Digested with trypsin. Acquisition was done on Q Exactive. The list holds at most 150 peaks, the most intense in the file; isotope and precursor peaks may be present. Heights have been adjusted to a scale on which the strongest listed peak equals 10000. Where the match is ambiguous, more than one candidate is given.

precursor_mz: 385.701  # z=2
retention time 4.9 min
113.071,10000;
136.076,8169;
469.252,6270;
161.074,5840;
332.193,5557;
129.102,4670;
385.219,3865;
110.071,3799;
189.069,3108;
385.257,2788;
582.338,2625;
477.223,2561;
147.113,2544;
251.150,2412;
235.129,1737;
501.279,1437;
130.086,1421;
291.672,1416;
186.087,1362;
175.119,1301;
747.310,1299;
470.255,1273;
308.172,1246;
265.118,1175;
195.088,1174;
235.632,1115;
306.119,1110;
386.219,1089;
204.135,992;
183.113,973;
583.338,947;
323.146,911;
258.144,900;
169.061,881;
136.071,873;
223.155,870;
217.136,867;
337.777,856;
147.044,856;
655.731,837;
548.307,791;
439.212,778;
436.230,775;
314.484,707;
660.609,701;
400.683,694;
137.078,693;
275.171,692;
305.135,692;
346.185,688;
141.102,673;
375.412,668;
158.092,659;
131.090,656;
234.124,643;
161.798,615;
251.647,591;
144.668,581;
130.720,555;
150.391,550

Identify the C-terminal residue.
It is lysine (K).

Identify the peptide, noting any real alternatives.
GMLHGQK (99%)

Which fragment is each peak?
y1 (147.113), y2 (275.171), y3 (332.193), y4 (469.252), y4++ (235.129), y5 (582.338), y5++ (291.672), b2 (189.069), b4 (439.212), y1-H2O (129.102), y1-NH3 (130.086), y2-NH3 (258.144), a2 (161.074), internal-LHG (308.172), internal-HGQ (323.146), internal-LHGQ (436.230), Imm-H (110.071), y4++ 13C (235.632), y4 13C (470.255), y5 13C (583.338)